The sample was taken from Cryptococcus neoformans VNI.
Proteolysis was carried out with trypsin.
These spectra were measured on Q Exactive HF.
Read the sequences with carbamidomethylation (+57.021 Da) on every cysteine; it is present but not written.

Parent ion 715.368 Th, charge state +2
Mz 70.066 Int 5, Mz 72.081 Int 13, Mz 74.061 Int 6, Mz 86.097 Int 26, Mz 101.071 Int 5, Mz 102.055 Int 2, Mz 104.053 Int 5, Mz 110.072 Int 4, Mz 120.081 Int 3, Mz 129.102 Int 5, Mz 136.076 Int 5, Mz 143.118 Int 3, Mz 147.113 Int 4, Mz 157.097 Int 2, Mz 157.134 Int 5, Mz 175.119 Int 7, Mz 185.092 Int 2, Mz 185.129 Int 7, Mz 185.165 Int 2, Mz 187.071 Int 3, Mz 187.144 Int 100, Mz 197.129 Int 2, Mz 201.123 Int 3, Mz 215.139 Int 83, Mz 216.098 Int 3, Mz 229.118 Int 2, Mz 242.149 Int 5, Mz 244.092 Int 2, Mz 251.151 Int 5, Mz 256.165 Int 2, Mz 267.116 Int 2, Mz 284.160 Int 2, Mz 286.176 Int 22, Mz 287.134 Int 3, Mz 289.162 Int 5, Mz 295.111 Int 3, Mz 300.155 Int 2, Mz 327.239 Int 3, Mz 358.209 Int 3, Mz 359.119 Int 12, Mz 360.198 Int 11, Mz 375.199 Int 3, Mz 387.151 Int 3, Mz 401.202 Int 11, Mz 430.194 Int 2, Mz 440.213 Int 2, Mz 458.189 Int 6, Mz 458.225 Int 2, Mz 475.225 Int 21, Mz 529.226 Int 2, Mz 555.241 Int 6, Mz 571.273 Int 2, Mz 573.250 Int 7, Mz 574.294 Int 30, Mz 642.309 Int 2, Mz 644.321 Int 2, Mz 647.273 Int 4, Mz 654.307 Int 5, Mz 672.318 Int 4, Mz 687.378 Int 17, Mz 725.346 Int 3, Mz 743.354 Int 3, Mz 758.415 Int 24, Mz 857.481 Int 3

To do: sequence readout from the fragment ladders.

The 2+ precursor ion, m/z 715.368, has neutral mass 1428.721 Da.

y series, reading in from the C-terminus, initial value water plus a proton (19.018):
y1 175.119: +156.101 = R
y2 289.162: +114.043 = N
y3 360.198: +71.036 = A
y4 475.225: +115.027 = D
y5 574.294: +99.069 = V
y6 687.378: +113.084 = L/I
y7 758.415: +71.037 = A
y8 857.481: +99.066 = V
Intact peptide (MH+) less the final y ion: 572.25 = a stretch that the mass alone does not identify

b ladder, starting at 1.007 for a proton, read from the N-terminus:
b2 215.139: +214.132 = a gap that could be L/I + T
b3 286.176: +71.037 = A
b4 401.202: +115.026 = D
b5 458.225: +57.023 = G
b6 573.250: +115.025 = D
b7 672.318: +99.068 = V
b8 743.354: +71.036 = A

These steps get as far as <gap 214.132>ADGDVALVDANR, leaving the gaps open. Read L as L or I.

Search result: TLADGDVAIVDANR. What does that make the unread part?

The gap of 214.132 is TL, calculated 214.132.
Total: 1428.721 Da calculated, 1428.721 Da from the precursor.

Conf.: confident
Interpreted peaks:
a2: 187.144
b2: 215.139
y5: 574.294
L/I immonium: 86.097
y7: 758.415
b3: 286.176
y4: 475.225
y6: 687.378
V immonium: 72.081
internal ADGD: 359.119
b4: 401.202
y3: 360.198
y1: 175.119
b6: 573.250
internal LA: 185.129
a1: 74.061
b6-H2O: 555.241
internal LA-CO: 157.134
y2: 289.162
b7-H2O: 654.307
b7: 672.318
b8-H2O: 725.346
y8: 857.481
internal DGDV: 387.151
internal AD: 187.071
b8: 743.354
internal LAD: 300.155
b2-H2O: 197.129
b5-H2O: 440.213
internal ADG: 244.092
b5: 458.225
a7: 644.321